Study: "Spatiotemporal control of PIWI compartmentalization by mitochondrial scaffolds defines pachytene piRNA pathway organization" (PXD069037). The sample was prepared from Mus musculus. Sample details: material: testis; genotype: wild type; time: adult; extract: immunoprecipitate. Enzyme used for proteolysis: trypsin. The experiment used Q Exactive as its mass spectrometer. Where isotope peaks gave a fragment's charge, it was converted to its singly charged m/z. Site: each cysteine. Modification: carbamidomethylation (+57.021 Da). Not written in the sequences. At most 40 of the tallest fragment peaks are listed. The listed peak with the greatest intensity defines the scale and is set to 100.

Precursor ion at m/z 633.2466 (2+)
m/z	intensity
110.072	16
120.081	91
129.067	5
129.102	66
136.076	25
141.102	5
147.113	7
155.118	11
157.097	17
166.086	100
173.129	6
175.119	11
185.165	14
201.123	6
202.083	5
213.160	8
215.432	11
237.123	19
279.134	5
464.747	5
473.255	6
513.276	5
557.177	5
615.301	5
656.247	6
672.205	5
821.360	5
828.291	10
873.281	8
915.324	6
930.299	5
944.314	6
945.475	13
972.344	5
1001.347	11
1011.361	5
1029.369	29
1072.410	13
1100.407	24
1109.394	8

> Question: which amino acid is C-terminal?
Phenylalanine, F.

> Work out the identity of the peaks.
y1 +F (166.09); y2 +A (237.12); y11 (1109.39); b2 +GV (157.10); b6 (656.25); b8 +GD (828.29); b9 +S (915.32); b10 +G (972.34); b11 +G (1029.37); b12 +A (1100.41); b11-H2O (1011.36); a2 (129.10); a12 (1072.41); internal GA (129.07); internal SGG (202.08); immonium H (110.07); immonium F (120.08)

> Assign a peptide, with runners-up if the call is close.
GVDSCHGDSGGAF (0.99)

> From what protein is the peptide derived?
Complement C1s-1 subcomponent (C1s1, Q8CG14), residues 623 to 635.

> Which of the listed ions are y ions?
y1, y2 and y11.